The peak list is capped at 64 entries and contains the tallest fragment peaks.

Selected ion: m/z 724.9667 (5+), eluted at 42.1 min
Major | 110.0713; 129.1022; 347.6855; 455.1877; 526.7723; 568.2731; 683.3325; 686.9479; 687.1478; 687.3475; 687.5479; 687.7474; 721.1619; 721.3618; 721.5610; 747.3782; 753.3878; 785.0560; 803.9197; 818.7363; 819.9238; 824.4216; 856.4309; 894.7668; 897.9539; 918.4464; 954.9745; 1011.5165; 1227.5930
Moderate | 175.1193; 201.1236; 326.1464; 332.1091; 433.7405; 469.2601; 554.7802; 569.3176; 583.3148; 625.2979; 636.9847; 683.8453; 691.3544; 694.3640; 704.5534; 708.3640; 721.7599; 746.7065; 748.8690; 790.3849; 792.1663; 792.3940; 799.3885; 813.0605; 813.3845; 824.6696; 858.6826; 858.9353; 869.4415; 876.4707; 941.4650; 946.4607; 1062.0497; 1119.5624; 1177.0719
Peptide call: TSHEIGKIADITDDTLNGM(+15.99)IKQEWVDSFRER (fairly high)
Modifications: oxidation on M19
Theoretical neutral mass: 3619.7577 Da
Mass error: +10.9 ppm
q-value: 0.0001
Protein's organism: Akkermansia muciniphila
Observed mass: 3619.797 Da
Order not fixed by the main ion series: T1-S2, T12-D13, L16-G18, M19-D26, S27-E30
Fragment assignments: 110.0713 immonium H; 175.1193 y1; 326.1464 b3; 332.1091 internal TDD; 347.6855 y5²⁺; 433.7405 b8²⁺; 455.1877 b4; 469.2601 b9²⁺; 526.7723 b10²⁺; 568.2731 b5; 583.3148 b11²⁺; 625.2979 b6; 687.3475 y29⁵⁺; 687.5479 y29⁵⁺ isotope; 687.7474 y29⁵⁺ 2nd isotope; 691.3544 b13²⁺; 694.3640 y5; 721.3618 precursor-H2O⁵⁺; 721.5610 precursor-NH3⁵⁺; 721.7599 precursor-NH3⁵⁺ isotope; 748.8690 b14²⁺; 753.3878 b7; 790.3849 b15-H2O²⁺; 799.3885 b15²⁺; 941.4650 b18²⁺

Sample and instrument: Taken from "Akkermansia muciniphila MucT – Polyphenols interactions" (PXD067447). The sample was obtained from Akkermansia muciniphila ATCC BAA-835. Sample details: strain: MucT (ATCC BAA-835); material: cells; medium: basal medium; treatment: vehicle control; time: 12 h. The digest was prepared with trypsin. Instrument = Orbitrap Exploris 480; fragmentation = HCD.